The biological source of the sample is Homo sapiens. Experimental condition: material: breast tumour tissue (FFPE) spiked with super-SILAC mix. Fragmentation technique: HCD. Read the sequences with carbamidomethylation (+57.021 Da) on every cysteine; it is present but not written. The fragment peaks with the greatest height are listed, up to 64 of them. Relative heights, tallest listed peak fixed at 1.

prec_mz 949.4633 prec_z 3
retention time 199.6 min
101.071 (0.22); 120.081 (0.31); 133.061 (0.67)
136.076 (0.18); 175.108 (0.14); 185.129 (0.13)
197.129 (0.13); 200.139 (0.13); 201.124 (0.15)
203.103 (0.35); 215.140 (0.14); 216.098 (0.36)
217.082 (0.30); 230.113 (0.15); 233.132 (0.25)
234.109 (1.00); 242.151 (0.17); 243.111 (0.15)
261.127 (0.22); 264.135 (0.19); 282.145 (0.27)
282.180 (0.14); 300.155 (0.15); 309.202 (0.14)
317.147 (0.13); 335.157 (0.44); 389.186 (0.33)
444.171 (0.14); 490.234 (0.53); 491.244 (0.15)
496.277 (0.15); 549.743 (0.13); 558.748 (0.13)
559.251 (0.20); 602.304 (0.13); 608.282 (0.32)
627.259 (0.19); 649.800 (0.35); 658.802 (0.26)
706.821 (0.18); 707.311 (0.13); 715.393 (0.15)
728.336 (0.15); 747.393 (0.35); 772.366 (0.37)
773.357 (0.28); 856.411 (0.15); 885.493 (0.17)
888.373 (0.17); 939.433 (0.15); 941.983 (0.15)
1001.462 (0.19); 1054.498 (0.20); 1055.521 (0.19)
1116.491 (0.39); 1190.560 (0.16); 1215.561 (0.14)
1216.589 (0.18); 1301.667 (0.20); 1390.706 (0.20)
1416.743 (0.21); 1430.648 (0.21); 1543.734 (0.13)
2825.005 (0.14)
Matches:
  M[+15.9949]IQTPDADLDVTNIIQADEPTTLTTN: 99%
PTMs: oxidation on M1 | Elemental formula: C119H196N30O48S | Calculated monoisotopic mass: 2845.3539 Da | Mass error: +5.0 ppm | Matched intensity: 56% | Backbone bonds with an ion: 15 of 25 | Source protein: Aminoacyl tRNA synthase complex-interacting multifunctional protein 2 (AIMP2, Q13155) | Protein positions: 79-104 | Organism: Homo sapiens | Order not shown by the fragments: M1-I2, P5-A7, T12-N13, Q16-E19, P20-L23
Fragment ions: 133.061 y1, 234.109 y2, 335.157 y3, 747.393 y7, 1190.560 y11, 261.127 b2, 389.186 b3, 490.234 b4, 773.357 b7, 888.373 b8, 1001.462 b9, 1116.491 b10, 1215.561 b11, 1430.648 b13, 1543.734 b14, 216.098 y2-H2O, 217.082 y2-NH3, 317.147 y3-H2O, 197.129 b2-CH4SO, 233.132 a2, 175.108 internal-TT-CO, 201.124 internal-VT, 203.103 internal-TT, 215.140 internal-TL, 230.113 internal-QT, 242.151 internal-IQ, 300.155 internal-ADL, 444.171 internal-QADE, 627.259 internal-PDADLD, 101.071 imm Q